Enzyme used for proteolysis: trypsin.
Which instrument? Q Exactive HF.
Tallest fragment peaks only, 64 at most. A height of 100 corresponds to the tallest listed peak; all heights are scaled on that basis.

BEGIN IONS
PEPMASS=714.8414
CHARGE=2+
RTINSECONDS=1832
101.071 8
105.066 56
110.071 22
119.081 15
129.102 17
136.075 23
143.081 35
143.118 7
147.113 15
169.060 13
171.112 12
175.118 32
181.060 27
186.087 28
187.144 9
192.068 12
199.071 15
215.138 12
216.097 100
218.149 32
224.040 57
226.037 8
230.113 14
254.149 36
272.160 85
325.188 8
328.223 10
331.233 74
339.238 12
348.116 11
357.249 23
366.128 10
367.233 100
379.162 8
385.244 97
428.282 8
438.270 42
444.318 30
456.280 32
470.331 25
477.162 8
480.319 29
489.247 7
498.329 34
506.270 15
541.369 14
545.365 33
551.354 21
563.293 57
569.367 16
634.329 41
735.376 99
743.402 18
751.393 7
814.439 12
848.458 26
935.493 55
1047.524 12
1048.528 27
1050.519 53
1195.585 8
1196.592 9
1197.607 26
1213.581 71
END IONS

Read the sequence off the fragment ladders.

The 2+ precursor at m/z 714.8414 corresponds to a neutral mass of 1427.668 Da.

From the C-terminus, the y series, with water plus one proton (19.018) as its origin:
y1 175.118: +156.100 = R
y(n) 506.270: +331.152 = an unresolved gap
y(n) 563.293: +57.023 = G
y(n) 634.329: +71.036 = A
y(n) 735.376: +101.047 = T
y(n) 848.458: +113.082 = L/I
y(n) 935.493: +87.035 = S
y(n) 1050.519: +115.026 = D
y(n) 1213.581: +163.062 = Y
MH+ minus the last y ion: 215.09 = possibly N + T, or Q + S

The b series goes from the N-terminus, and its starting value is a proton (1.007):
b2 216.097: +215.090 = possibly N + T, or Q + S
b3 379.162: +163.065 = Y

These steps get as far as <215.090>YDSLTAG<331.152>R, leaving the gaps open. Any L could be I.

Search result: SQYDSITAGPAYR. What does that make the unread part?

- SQ: calculated 215.091, observed 215.090
- PAY: calculated 331.153, observed 331.152
Total: 1427.668 Da calculated, 1427.668 Da from the precursor.

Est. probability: 99%
Marked peaks: 175.118 (y1), 506.270 (y4), 563.293 (y5), 634.329 (y6), 735.376 (y7), 848.458 (y8), 935.493 (y9), 1050.519 (y10), 1213.581 (y11), 216.097 (b2), 379.162 (b3), 489.247 (y4-NH3), 199.071 (b2-NH3), 477.162 (b4-NH3), 230.113 (int. TAG), 348.116 (int. YDS-H2O), 366.128 (int. YDS), 101.071 (Q immonium), 136.075 (Y immonium)